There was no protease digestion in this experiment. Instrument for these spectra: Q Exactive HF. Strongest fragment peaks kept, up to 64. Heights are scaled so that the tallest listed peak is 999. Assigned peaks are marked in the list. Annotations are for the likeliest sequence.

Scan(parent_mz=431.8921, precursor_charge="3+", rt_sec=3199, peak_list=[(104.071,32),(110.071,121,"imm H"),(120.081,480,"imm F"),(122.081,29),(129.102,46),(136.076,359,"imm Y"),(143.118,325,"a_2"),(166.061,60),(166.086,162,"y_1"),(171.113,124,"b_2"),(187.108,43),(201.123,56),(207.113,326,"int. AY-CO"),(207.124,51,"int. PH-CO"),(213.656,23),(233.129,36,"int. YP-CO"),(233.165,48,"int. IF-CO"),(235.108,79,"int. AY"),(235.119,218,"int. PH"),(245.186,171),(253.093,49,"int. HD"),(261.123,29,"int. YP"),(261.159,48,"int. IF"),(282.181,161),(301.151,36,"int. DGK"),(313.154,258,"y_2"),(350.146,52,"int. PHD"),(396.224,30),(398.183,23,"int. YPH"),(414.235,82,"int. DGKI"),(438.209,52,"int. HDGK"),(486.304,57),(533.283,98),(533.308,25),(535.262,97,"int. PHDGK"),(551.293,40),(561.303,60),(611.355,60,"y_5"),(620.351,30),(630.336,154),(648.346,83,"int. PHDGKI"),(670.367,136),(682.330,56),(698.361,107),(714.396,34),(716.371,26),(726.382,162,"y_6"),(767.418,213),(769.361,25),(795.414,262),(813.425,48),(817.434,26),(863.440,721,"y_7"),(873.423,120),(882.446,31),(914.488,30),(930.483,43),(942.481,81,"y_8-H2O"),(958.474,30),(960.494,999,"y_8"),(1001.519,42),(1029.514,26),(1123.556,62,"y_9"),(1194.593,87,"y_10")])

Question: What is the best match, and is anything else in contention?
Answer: VAYPHDGKIFF 0.99